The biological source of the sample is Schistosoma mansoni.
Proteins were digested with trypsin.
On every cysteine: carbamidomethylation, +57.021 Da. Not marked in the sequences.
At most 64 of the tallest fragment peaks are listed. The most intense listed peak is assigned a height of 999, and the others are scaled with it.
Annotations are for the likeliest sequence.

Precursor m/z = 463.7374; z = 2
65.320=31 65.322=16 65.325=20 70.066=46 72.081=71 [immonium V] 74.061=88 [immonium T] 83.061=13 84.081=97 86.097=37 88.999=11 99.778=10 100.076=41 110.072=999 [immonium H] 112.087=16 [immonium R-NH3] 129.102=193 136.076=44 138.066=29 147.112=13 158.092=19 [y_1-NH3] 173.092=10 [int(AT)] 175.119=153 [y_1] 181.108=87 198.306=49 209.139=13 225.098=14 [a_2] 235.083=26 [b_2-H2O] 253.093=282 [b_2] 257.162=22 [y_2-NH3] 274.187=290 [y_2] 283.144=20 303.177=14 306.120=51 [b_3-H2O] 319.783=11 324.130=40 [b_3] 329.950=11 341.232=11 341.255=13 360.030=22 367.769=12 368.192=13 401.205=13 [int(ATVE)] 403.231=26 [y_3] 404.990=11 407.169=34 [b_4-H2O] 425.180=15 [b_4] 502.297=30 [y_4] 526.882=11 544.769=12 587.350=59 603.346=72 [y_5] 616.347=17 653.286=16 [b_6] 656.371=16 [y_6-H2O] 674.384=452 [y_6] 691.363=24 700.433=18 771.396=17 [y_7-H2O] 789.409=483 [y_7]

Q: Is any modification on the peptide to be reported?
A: None.

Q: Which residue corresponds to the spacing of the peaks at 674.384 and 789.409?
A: The gap amounts to 115.025; the matching residue is aspartate (D) at residue mass 115.027.

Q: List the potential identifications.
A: HDATVEVR
Posterior probability: 99%

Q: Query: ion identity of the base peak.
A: The ion immonium H gives the peak at m/z 110.072; it corresponds to the immonium ion of histidine.

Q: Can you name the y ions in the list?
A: y1, y2, y3, y4, y5, y6 and y7.